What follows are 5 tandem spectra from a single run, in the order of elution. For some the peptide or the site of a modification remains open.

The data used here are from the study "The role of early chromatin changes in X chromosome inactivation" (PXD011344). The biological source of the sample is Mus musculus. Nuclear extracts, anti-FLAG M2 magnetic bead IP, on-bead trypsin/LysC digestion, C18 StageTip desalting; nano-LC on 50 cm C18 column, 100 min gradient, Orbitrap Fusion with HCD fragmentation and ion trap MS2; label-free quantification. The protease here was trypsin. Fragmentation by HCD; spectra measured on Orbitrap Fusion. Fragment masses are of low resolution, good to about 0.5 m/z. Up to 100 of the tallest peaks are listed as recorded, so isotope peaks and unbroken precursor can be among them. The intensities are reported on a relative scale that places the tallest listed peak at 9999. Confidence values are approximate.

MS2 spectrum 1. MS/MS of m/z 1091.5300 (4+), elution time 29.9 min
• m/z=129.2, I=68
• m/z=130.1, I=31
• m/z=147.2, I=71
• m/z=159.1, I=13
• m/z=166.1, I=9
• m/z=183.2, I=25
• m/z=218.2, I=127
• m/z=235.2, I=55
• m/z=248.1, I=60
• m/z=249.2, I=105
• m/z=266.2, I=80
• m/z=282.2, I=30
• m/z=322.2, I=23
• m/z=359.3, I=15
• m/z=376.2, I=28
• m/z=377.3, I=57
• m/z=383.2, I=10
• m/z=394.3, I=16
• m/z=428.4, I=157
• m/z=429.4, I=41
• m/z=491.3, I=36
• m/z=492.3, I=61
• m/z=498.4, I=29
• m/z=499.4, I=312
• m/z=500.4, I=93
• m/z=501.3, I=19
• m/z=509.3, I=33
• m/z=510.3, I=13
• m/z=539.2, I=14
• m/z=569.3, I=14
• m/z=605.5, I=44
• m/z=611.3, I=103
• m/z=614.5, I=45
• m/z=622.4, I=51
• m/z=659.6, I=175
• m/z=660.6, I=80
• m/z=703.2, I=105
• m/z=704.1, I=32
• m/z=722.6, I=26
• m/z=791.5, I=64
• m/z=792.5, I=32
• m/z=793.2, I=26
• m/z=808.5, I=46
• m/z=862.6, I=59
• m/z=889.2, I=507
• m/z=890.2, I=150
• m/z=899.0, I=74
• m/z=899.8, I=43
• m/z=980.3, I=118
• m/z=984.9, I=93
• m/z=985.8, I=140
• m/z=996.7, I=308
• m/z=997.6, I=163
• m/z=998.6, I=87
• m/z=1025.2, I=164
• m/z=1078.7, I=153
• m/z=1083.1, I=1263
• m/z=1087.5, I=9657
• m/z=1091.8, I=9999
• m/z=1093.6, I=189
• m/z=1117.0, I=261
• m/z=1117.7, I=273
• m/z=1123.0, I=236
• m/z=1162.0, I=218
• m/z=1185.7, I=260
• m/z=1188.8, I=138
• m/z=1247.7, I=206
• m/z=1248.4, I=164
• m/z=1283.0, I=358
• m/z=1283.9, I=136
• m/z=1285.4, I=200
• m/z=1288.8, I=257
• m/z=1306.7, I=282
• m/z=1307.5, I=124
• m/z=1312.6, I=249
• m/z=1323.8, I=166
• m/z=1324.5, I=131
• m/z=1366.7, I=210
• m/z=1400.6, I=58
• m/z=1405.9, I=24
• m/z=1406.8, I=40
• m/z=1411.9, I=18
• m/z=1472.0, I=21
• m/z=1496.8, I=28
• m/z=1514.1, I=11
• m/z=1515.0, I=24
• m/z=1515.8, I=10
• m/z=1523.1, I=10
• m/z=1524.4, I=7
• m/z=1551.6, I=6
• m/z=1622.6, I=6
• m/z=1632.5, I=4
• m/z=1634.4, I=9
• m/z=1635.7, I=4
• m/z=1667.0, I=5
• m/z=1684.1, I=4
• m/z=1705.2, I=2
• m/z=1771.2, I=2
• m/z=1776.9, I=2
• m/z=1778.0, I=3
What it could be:
#1 SAFSNLSTSQM[+15.9949]LSPAQESHVNMDLPPVSEQIMQTLSELAK at M+1, outside chance
#2 SAFSNLSTSQMLSPAQESHVNMDLPPVSEQIM[+15.9949]QTLSELAK at M+1, outside chance
#3 SAFSNLSTSQMLSPAQESHVNM[+15.9949]DLPPVSEQIMQTLSELAK at M+1, outside chance
Interpreted peaks for the leading candidate:
  1117.0 b21^2
  1185.7 y32^3
  1123.0 y20^2

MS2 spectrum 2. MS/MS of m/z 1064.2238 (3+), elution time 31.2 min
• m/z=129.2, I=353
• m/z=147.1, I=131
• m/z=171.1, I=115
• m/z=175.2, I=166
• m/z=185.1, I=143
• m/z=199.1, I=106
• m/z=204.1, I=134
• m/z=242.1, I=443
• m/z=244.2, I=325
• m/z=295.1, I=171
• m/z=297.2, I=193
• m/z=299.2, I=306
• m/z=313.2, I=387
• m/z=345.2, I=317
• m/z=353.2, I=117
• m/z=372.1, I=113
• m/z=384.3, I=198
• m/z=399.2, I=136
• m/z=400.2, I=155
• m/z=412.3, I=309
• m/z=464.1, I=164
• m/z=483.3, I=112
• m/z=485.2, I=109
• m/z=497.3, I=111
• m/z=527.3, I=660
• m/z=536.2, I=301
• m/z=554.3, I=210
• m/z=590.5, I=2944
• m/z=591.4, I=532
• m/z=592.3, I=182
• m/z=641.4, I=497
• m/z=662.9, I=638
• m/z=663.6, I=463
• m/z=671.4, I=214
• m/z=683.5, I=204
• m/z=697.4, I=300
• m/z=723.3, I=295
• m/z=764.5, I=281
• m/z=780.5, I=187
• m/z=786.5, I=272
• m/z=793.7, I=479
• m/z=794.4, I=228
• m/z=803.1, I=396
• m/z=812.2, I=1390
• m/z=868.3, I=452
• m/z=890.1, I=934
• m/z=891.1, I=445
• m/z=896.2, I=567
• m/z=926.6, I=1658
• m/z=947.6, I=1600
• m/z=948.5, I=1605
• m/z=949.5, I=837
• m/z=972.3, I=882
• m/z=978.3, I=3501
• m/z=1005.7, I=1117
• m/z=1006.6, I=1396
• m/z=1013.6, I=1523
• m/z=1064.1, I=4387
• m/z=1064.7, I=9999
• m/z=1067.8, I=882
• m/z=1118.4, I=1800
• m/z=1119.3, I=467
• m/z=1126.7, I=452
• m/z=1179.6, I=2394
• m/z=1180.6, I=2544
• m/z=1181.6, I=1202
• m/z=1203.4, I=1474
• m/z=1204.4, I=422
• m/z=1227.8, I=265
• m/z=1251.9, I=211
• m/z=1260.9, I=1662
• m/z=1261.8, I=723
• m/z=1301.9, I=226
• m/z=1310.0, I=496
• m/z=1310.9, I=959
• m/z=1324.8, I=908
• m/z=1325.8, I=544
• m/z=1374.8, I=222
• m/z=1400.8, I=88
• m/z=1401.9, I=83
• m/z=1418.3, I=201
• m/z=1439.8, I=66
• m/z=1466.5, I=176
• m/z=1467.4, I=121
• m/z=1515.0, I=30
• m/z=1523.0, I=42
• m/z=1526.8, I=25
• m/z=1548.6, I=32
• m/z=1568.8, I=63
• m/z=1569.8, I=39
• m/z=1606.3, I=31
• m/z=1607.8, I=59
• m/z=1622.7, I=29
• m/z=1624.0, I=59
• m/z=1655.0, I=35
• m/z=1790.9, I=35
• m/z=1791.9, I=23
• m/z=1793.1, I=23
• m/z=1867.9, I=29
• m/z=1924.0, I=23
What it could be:
#1 ASTPSQVN[+0.9840]GITGAKSPAPSNPTLSPSTPAKTPK, secure
Elemental formula: C137H228N38O49; Calculated mass: 3189.6517 Da; Precursor mass error: -0.7 ppm
Interpreted peaks:
  978.3 y30^3
  1118.4 y23^2
  1260.9 y26^2
  926.6 y9
  1013.6 y10
  1203.4 y25^2
  812.2 y16^2
  1324.8 y13
  1067.8 y22^2
  972.3 y30-H2O^3 or y30-NH3^3
  527.3 y5-NH3
  662.9 y13^2
  896.2 y18^2
  1325.8 y13 isotope
  641.4 y6
  1310.0 y27^2
  1126.7 y11
  242.1 b3-H2O
  129.2 y1-H2O
  244.2 y2
  345.2 y3
  786.5 b8
  1227.8 y12
  671.4 b7
  1251.9 y26-H2O^2
  554.3 b6-H2O
  1466.5 y30^2
  464.1 y9^2
  147.1 y1
  1400.8 b15
  1401.9 b15 isotope
  1568.8 b17
  1569.8 b17 isotope
  1790.9 y18
  1791.9 y18 isotope

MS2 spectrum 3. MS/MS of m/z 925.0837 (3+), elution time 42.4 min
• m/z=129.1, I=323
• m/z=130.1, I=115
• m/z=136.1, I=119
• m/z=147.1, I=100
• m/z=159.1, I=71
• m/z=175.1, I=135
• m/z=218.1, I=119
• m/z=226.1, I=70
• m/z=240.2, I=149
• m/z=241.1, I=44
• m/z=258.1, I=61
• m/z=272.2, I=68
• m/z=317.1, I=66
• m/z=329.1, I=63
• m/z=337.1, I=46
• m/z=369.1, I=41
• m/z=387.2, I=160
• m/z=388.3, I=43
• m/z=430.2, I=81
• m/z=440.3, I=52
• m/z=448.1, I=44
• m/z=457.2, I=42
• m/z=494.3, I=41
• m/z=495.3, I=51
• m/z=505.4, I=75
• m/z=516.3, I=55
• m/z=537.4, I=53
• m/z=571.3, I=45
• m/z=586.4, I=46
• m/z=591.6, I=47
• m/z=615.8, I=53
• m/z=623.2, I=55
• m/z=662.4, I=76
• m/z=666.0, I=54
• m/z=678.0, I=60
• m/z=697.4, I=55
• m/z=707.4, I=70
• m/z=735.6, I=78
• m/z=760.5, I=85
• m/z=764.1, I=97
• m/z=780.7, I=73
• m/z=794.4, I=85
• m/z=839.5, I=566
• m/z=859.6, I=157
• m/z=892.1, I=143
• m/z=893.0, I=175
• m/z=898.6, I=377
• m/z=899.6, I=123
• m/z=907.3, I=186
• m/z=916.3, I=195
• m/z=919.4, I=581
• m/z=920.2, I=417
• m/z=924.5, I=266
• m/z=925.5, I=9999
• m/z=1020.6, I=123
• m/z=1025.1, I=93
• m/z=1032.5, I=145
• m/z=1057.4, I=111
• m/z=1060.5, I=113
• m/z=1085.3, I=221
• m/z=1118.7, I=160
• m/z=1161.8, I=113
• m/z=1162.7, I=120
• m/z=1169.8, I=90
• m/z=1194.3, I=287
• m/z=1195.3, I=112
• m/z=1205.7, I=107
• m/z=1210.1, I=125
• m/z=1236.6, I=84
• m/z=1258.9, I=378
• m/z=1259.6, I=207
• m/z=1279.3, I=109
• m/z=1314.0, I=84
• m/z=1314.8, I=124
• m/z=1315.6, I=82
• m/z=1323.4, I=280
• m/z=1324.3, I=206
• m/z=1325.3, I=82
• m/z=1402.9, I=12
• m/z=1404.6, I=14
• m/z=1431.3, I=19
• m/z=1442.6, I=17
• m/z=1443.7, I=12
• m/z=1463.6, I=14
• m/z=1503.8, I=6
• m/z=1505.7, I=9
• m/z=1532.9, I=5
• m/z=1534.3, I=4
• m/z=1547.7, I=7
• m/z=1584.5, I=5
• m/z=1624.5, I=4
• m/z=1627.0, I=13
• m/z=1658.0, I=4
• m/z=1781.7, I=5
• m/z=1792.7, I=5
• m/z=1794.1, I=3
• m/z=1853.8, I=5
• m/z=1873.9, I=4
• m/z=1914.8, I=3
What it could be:
#1 KEESMEEDMGVRN[+0.9840]GTATLSCVGTEAK, probable
Elemental formula: C110H185N31O46S3; Calculated mass: 2772.2252 Da; Precursor mass error: +1.5 ppm
Interpreted peaks:
  919.4 p-H2O^3
  1258.9 y24^2
  898.6 y18^2
  129.1 y1-H2O
  1194.3 y23^2
  1323.4 y25^2
  1085.3 y21^2
  907.3 y9
  387.2 b3
  240.2 b2-H2O
  1020.6 y20^2
  1162.7 y12-H2O
  218.1 y2
  147.1 y1
  1025.1 b19-H2O^2
  794.4 y8
  430.2 y4-H2O
  505.4 y5
  707.4 y7
  258.1 b2
  623.2 b17^3
  586.4 y6-H2O
  448.1 y4
  388.3 b3 isotope
  457.2 b4-NH3
  369.1 b3-H2O
  1404.6 b12-NH3

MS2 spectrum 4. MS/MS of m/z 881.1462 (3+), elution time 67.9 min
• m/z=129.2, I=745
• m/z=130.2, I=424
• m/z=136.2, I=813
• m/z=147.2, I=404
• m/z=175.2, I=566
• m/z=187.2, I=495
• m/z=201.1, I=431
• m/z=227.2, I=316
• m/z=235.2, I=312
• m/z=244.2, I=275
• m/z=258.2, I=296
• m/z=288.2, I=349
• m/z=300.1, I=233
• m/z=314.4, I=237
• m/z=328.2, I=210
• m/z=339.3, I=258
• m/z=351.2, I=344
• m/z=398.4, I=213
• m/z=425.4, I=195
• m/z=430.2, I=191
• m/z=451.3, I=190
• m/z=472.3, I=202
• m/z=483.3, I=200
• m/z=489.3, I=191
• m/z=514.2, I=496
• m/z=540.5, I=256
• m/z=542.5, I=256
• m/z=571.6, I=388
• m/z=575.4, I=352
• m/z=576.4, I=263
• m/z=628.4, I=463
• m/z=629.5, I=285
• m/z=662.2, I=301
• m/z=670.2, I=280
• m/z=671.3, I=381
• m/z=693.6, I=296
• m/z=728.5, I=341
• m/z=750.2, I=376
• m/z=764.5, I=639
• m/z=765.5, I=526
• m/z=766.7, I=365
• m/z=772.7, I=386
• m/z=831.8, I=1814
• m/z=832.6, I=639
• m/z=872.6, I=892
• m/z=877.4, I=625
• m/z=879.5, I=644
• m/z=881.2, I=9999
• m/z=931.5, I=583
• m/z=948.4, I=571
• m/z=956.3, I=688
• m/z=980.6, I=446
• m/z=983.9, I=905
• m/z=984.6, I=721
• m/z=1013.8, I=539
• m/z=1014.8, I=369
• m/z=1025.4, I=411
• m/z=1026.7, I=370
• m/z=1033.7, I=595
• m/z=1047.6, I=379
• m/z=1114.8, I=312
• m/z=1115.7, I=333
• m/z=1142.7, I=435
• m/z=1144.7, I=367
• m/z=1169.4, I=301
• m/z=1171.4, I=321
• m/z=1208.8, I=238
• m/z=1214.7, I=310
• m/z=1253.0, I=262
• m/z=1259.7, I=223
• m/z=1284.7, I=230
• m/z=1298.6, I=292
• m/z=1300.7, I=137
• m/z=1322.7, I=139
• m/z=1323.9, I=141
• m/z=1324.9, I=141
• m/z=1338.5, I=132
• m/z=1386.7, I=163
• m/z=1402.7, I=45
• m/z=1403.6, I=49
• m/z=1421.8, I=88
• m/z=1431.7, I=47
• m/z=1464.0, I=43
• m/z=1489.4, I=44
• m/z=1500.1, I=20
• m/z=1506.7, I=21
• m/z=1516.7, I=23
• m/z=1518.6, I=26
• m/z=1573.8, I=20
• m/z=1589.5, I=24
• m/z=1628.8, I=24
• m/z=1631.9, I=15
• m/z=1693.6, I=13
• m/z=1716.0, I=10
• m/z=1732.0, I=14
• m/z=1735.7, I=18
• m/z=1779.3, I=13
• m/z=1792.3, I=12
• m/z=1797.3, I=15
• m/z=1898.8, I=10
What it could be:
#1 ADRDITEINNLTAEAIQTPLKSVK at M+1, probable
Elemental formula: C113H194N32O40; Calculated mass: 2639.4130 Da
Interpreted peaks:
  129.2 y1-H2O
  1013.8 y9
  187.2 b2
  628.4 b11^2
  1142.7 b10
  147.2 y1
  571.6 b5
  772.7 y7
  750.2 y14^2
  1026.7 y19-H2O^2
  1014.8 y9 isotope
  693.6 y13^2
  670.2 b12-H2O^2
  1284.7 y12
  430.2 a4

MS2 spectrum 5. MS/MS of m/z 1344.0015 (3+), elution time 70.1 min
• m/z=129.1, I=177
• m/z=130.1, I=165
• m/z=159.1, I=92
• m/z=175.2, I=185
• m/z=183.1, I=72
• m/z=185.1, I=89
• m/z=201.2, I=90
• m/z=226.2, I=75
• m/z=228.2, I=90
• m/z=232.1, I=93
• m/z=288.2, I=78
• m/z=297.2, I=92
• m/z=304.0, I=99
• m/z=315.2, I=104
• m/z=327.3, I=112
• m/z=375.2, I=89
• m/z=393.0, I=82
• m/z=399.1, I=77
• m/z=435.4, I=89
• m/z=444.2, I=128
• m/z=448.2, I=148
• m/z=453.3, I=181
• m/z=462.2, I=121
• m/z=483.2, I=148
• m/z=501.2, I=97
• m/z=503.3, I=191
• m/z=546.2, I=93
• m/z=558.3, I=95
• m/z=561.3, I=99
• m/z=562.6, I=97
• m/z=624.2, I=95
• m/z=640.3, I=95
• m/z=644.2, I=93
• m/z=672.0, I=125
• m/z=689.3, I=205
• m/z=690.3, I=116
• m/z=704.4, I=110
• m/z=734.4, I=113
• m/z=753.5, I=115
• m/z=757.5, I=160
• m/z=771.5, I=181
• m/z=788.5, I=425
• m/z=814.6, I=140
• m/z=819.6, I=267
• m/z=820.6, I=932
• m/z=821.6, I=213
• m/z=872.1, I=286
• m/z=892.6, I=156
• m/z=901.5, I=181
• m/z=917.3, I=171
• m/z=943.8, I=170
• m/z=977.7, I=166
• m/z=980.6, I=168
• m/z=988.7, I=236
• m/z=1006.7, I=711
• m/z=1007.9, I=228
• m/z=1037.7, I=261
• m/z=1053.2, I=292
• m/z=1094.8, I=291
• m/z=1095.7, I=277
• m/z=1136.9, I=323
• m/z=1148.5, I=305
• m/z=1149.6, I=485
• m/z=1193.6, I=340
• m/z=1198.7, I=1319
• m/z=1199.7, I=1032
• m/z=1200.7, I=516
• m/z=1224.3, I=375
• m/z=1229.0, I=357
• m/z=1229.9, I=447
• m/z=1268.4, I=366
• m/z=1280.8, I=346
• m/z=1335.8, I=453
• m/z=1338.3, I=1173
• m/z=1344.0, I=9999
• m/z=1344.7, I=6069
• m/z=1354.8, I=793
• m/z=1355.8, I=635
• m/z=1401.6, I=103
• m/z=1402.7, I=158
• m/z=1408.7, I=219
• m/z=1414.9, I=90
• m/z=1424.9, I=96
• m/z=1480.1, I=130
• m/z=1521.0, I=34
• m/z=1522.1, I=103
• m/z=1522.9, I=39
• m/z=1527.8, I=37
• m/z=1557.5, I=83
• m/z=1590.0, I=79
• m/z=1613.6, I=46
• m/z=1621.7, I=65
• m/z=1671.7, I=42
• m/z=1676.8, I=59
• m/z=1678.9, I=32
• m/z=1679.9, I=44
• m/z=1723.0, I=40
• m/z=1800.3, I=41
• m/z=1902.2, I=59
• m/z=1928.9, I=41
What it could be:
#1 LNSFVQVEAPEQKGTEAKPGQ[+0.9840]SNPVSIAETAETCIAER, uncertain
#2 LNSFVQVEAPEQKGTEAKPGQSN[+0.9840]PVSIAETAETCIAER, uncertain
Interpreted peaks for the leading candidate:
  1338.3 p-H2O^3
  1335.8 y26-H2O^2
  788.5 b7
  1268.4 y36^3
  1280.8 y25^2
  1193.6 y11
  1136.9 y22^2
  1037.7 y20^2
  1408.7 y27^2
  689.3 b6
  175.2 y1
  771.5 b7-NH3
  917.3 b8
  892.6 y8
  814.6 b23^3
  444.2 b4-H2O
  672.0 b12^2
  462.2 b4
  690.3 b6 isotope
  704.4 b20^3
  315.2 b3
  1522.1 y29^2
  304.0 y2
  561.3 b5
  297.2 b3-H2O
  228.2 b2
  375.2 y3
  1557.5 y30^2
  1590.0 y15
  1621.7 y31^2
  1902.2 y36^2
  1671.7 y32^2
  1527.8 b14